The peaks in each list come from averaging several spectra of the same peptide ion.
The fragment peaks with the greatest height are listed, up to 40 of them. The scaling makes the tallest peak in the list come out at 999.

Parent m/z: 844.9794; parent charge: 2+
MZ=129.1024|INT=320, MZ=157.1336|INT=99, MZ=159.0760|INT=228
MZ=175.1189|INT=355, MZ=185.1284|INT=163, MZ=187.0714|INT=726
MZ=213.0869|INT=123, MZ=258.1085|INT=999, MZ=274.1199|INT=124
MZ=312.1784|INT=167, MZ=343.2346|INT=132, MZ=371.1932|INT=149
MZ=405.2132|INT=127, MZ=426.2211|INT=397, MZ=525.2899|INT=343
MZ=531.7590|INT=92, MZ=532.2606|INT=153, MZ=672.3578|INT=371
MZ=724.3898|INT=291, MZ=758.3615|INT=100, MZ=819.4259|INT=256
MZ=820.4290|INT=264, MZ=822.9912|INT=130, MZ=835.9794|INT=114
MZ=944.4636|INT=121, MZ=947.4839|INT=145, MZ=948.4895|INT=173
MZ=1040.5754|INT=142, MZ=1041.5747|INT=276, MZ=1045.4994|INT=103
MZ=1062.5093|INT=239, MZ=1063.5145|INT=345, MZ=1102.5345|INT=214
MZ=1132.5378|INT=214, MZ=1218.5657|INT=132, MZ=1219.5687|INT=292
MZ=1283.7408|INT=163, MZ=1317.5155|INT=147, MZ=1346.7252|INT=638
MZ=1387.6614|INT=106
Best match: KLTPGC[+57.0215]LFVALKGER - 60%; another sequence or form - 40%
Fragment annotation: y1 = 175.1189, y12 = 1346.7252, y13 2+ = 724.3898, b3 = 343.2346, parent-H2O 2+ = 835.9794

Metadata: The sample was obtained from Escherichia coli. Fragmented using HCD.